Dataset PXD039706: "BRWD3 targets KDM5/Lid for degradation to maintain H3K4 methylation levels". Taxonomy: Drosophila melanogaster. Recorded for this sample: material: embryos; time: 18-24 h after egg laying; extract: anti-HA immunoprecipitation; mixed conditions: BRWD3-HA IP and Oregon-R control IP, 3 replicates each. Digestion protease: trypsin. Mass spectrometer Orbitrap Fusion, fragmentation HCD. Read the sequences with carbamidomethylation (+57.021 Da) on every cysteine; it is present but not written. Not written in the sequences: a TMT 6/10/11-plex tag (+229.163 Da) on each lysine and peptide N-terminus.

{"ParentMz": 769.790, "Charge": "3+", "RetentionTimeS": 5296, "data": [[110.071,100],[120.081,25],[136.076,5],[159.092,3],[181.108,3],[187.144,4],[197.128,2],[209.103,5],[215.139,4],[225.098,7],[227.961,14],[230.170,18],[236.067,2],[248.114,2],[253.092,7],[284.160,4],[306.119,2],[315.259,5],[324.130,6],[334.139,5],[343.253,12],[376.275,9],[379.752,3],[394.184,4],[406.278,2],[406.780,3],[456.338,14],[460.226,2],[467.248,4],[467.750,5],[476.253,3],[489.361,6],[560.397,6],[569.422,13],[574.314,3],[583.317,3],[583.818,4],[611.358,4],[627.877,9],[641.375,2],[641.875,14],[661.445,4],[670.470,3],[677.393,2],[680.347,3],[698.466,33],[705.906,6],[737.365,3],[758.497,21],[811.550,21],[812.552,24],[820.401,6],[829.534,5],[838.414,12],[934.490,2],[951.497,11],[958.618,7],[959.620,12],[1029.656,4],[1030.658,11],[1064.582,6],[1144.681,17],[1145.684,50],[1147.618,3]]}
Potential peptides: {"YESAGTLITLSLAPTAIK": "99%"}
Elemental formula: C100[13C]8H181N21[15N]2O31 | Intensity explained: 20% | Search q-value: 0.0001 | Taxon: Drosophila melanogaster | Order taken from the database: Y1-A4, T9-L10, S11-L12
Fragment annotation:
- y1, 376.275
- y2, 489.361
- y3, 560.397
- y4, 661.445
- y5, 758.497
- y5++, 379.752
- y6, 829.534
- y8, 1029.656
- b4, 680.347
- b5, 737.365
- b6, 838.414
- b7, 951.497
- b8, 1064.582
- b6-H2O, 820.401
- b9-H2O, 1147.618
- Y immonium, 136.076
- cleaved tag, 230.170